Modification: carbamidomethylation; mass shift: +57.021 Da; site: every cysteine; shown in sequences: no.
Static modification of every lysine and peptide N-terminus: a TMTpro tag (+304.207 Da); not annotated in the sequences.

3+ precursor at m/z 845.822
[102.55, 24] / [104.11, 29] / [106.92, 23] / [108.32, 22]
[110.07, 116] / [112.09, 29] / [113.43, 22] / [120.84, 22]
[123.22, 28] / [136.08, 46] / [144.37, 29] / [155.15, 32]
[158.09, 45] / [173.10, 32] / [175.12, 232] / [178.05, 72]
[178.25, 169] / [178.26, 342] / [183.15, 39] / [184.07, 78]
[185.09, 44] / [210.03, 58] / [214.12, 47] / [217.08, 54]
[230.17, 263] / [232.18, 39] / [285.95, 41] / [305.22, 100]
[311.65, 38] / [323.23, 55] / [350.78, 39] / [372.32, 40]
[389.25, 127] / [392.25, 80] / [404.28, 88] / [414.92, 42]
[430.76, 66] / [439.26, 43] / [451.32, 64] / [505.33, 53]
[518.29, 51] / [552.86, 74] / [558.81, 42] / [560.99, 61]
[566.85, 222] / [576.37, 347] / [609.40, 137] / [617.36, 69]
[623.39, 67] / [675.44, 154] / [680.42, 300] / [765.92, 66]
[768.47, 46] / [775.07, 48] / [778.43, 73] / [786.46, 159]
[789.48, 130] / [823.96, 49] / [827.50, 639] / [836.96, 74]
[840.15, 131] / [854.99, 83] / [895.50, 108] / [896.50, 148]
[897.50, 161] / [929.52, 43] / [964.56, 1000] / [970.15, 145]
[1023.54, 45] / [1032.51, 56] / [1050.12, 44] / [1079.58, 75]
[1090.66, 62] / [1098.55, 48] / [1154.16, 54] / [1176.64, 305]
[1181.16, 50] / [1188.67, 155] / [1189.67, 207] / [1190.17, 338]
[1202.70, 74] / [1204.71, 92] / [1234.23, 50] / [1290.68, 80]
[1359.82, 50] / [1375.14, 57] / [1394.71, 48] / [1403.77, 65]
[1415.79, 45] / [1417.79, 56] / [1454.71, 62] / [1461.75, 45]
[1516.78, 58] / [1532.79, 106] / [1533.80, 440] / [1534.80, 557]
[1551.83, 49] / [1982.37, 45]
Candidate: KH[Oxidation]LEINPDHPIVETLR
Assignment confidence: 70%
Precursor neutral mass: 2534.444 Da
Fragment matches: 964.56 y8 | 827.50 y7 | 1176.64 y10 | 680.42 b6 2+ | 175.12 y1 | 566.85 b4 2+ | 786.46 b8 2+ | 840.15 precursor-NH3 3+ | 389.25 y3 | 110.07 immonium H | 305.22 cleaved tag | 854.99 b9 2+ | 1290.68 y11 | 1079.58 y9 | 617.36 y5 | 623.39 b5 2+ | 1403.77 y12 | 518.29 y4 | 1359.82 b6 | 158.09 y1-NH3 | 439.26 internal PIVE | 112.09 immonium R-NH3

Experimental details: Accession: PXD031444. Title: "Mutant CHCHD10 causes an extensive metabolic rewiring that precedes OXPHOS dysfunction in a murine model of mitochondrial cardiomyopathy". Source organism: Mus musculus. Recorded for this sample: material: heart. Proteins were subjected to digestion with trypsin. Acquisition details: instrument Orbitrap Fusion Lumos, fragmentation HCD.